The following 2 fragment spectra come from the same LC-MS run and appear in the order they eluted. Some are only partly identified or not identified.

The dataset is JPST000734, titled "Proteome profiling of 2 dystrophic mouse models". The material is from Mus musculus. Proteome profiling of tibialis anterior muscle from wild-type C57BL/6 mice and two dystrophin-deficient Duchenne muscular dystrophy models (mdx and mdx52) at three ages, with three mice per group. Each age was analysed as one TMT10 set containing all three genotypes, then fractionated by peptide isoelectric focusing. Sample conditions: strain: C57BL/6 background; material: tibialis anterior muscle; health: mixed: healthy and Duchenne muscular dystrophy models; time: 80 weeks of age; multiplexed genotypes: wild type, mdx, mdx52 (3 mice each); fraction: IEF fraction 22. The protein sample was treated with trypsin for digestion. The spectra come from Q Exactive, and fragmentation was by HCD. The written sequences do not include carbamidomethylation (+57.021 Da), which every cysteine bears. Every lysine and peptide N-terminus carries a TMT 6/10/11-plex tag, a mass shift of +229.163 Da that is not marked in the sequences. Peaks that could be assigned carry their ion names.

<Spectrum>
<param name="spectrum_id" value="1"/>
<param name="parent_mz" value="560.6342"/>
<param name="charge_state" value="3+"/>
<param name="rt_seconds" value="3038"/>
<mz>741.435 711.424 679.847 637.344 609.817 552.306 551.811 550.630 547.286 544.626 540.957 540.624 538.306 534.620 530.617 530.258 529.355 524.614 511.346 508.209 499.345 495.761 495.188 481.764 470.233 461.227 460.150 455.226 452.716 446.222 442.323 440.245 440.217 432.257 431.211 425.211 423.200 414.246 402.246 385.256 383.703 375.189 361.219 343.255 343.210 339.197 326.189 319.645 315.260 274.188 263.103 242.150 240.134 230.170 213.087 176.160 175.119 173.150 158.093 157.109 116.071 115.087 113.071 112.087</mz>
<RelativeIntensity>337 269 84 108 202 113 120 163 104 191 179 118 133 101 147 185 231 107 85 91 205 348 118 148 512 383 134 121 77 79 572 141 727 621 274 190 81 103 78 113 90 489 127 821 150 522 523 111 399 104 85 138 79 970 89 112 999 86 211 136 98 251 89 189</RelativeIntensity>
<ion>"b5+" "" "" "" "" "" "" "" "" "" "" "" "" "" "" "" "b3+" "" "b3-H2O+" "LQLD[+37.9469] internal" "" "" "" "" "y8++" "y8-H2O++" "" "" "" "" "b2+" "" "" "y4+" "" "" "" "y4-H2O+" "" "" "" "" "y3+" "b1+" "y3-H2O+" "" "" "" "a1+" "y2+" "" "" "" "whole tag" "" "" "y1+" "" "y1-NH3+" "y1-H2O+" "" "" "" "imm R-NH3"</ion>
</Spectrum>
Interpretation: IVSPDLQLDASVR with a calcium ion in place of two protons (+37.947 Da) (unlocalised)
P(correct): 0.90
Taxon: Mus musculus; Precursor neutral mass: 1678.881 Da

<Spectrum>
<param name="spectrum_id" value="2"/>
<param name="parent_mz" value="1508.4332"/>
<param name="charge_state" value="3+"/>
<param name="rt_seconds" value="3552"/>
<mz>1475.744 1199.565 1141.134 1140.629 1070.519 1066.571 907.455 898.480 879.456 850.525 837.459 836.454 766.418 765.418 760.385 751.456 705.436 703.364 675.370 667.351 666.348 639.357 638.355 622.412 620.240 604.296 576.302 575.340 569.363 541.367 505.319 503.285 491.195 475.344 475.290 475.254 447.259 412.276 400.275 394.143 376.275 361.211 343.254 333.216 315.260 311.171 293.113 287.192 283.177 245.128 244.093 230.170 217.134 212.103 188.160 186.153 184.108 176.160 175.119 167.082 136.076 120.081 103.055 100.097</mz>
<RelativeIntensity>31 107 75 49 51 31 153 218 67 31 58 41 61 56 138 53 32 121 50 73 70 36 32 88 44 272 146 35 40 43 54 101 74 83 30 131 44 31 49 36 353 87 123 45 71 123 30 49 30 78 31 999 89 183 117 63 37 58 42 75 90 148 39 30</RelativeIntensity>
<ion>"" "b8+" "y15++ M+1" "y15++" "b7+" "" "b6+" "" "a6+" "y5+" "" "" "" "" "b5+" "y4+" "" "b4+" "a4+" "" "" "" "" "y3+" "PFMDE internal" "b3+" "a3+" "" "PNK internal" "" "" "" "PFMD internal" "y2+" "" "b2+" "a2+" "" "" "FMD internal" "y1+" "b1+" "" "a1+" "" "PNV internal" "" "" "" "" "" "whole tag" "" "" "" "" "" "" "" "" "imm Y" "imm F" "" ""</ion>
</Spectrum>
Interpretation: MNEVGFYEPFMDEPNVIPNKPYTEEELVEFVK isolated at M+2
P(correct): 0.50
Not ruled out: MNEVGFYEPFMDEPN[+0.9840]VIPNKPYTEEELVEFVK isolated at M+1 0.35; MNEVGFYEPFMDEPNVIPN[+0.9840]KPYTEEELVEFVK isolated at M+1 0.05
A deamidated peptide is hard to tell from a heavier isotope of the unmodified one.
Taxon: Mus musculus; Precursor neutral mass: 4522.278 Da (M+2 peak)